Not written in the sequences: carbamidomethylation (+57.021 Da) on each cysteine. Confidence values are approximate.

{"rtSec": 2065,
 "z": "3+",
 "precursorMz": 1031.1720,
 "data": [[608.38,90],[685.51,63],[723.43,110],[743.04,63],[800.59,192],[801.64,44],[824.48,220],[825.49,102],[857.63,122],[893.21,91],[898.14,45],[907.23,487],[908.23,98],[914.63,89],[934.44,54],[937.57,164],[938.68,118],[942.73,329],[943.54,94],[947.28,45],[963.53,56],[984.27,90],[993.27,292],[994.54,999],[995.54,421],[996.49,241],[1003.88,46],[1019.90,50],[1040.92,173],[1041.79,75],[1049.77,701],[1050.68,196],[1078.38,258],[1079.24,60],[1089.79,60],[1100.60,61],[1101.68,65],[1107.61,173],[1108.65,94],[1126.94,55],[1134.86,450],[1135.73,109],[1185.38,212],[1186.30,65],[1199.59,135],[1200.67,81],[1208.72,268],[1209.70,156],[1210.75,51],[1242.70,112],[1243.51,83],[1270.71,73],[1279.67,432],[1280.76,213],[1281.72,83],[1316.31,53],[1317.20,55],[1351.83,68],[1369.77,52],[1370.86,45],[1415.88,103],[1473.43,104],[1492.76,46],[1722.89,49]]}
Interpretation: YDKEQHLWVAVDDNVATIGITDFAQDK [near certain]
Modified residues: none
Chemical formula: C138H207N35O46
Theoretical neutral mass: 3090.4934 Da
Error: +0.2 ppm
Backbone bonds with an ion: 19 of 26
Organism: Eubacterium limosum
Residues the ladder does not order: Y1-L7, A24-Q25
Marked peaks: y5 (608.38), b11^2+ (685.51), y6 (723.43), b12^2+ (743.04), b13^2+ (800.59), y7 (824.48), y7 isotope (825.49), b14^2+ (857.63), b15-18^2+ (898.14), b15^2+ (907.23), b7 (914.63), y8 (937.57), y8 isotope (938.68), b16^2+ (942.73), y18^2+ (947.28), b17-18^2+ (984.27), b17^2+ (993.27), y9 (994.54), y9 isotope (995.54), b18^2+ (1049.77), b19^2+ (1078.38), y20^2+ (1089.79), b8 (1100.60), y10 (1107.61), y10 isotope (1108.65), b20^2+ (1134.86), b21^2+ (1185.38), b9 (1199.59), b9 isotope (1200.67), y11 (1208.72), y11 isotope (1209.70), b22^2+ or a10 (1242.70), b10 (1270.71), y12 (1279.67), y12 isotope (1280.76), b23^2+ (1316.31), b11 (1369.77), b11 isotope (1370.86), b25^2+ (1415.88), b26^2+ (1473.43), y14 (1492.76), y16 (1722.89)

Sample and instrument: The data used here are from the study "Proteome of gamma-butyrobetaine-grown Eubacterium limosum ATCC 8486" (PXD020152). Sample species: Eubacterium limosum. The peptides result from digestion with trypsin. Instrument | Orbitrap Fusion. Fragment m/z values are accurate only to about 0.5.